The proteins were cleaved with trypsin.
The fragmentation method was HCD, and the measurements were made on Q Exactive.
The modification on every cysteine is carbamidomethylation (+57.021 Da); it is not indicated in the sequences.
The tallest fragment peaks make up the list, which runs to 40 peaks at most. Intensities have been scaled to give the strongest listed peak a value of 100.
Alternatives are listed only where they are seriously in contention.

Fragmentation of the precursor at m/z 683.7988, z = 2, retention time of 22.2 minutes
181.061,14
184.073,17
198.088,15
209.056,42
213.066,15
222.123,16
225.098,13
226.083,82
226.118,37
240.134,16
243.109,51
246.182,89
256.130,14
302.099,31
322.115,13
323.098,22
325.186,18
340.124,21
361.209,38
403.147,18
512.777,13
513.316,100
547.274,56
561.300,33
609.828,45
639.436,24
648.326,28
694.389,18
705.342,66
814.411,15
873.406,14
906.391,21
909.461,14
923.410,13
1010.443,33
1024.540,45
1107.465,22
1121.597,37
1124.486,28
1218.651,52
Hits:
* NQNSW[Dioxidation]GTGEDVK (fairly confident, 90%)
Calculated mass: 1365.5797 Da; Precursor error: +2.5 ppm; Explained intensity: 48%; Bonds covered: 8 of 11; Organism: Homo sapiens; Precursor neutral mass: 1365.583 Da
Fragment matches: {"b2-H2O": 225.098, "b2-NH3": 226.083, "b2": 243.109, "y2": 246.182, "internal-GED": 302.099, "b3-NH3": 340.124, "y3": 361.209, "internal-TGED": 403.147, "y5": 547.274, "y6": 648.326, "y7": 705.342, "y8-NH3": 906.391, "y8": 923.410, "y9": 1010.443, "y10-NH3": 1107.465, "y10": 1124.486}